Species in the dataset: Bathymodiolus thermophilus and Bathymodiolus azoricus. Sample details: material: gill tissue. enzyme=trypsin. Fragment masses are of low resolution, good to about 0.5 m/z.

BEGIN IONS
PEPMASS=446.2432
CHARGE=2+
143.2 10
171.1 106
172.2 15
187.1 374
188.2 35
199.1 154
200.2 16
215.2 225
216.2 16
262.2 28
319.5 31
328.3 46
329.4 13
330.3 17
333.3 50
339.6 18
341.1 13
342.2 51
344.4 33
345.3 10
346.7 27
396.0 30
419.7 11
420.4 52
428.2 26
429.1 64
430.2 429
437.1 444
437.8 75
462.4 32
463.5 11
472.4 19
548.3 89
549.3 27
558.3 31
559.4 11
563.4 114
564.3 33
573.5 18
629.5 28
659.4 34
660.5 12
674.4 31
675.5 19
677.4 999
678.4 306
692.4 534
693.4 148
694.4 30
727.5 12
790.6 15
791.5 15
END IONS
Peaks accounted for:
ion	m/z
y3 +TAK	319.5
y4 +T	420.4
y5 +Q	548.3
y6 +E	677.4
y7++ +L	396.0
b2 +TL	215.2
b3 +E	344.4
b6 +QTT	674.4
y6-H2O	659.4
a2	187.1
parent-H2O++	437.1
y5 iso1	549.3
y6-H2O iso1	660.5
y6 iso1	678.4
Candidate sequences:
- TLEQTTAK	0.99
Theoretical neutral mass: 890.4709 Da
Precursor mass error: +1.0 ppm
Matched intensity: 54%
Cleavages seen: 6 of 7
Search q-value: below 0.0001
Neutral mass: 890.472 Da
Stretches of unproven order: A7-K8